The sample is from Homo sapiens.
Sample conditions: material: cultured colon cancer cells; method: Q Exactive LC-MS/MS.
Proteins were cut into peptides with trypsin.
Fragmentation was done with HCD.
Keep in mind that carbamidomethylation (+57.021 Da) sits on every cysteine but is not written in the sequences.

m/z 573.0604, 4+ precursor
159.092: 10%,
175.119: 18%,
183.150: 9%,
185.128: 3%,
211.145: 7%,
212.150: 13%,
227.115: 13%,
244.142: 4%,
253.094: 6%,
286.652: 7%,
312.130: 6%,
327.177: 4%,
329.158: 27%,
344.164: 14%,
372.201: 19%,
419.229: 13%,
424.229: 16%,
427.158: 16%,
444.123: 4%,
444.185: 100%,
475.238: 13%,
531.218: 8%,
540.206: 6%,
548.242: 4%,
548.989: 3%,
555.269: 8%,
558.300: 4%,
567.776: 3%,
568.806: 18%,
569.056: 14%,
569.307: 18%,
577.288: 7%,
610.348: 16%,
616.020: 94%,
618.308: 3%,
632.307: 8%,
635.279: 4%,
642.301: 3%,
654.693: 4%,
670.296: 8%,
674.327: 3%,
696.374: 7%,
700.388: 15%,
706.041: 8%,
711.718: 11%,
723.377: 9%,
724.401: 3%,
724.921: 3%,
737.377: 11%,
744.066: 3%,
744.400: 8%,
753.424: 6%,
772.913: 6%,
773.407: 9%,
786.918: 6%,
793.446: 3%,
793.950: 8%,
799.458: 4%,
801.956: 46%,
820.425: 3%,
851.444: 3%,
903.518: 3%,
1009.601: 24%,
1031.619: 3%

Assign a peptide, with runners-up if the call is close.
RGDDSRPGPWRPLVKPGGWR
Confidence: 99%

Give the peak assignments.
imm W (159.092), y1 (175.119), int(PL-28) (183.150), int(PL) (211.145), int(SR) (244.142), y5(2+) (286.652), b3-17 (312.130), b3 (329.158), b6(2+) (344.164), b4-17 (427.158), b4 (444.185), y4 (475.238), b5 (531.218), y5-17 (555.269), parent-17(4+) (568.806), parent-17(4+) iso1 (569.056), parent-17(4+) iso2 (569.307), y16(3+) (616.020), b11-17(2+) (632.307), b6-17 (670.296), y6 (700.388), y19(3+) (711.718), y12(2+) (724.921), b13-17(2+) (737.377), y13(2+) (753.424), b14-17(2+) (786.918), y14-17(2+) (793.446), y7 (799.458), y14(2+) (801.956), y9 (1009.601)

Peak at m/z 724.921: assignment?
Ion y12(2+) is the peak at m/z 724.921: the last 12 residues (PWRPLVKPGGWR), charge 2+.

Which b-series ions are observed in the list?
b3, b4, b5 and b6.

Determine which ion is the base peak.
The peak at m/z 444.185 is assigned to b4, which represents the first 4 residues (RGDD), charge 1+.

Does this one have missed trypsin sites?
missed=1; after R1.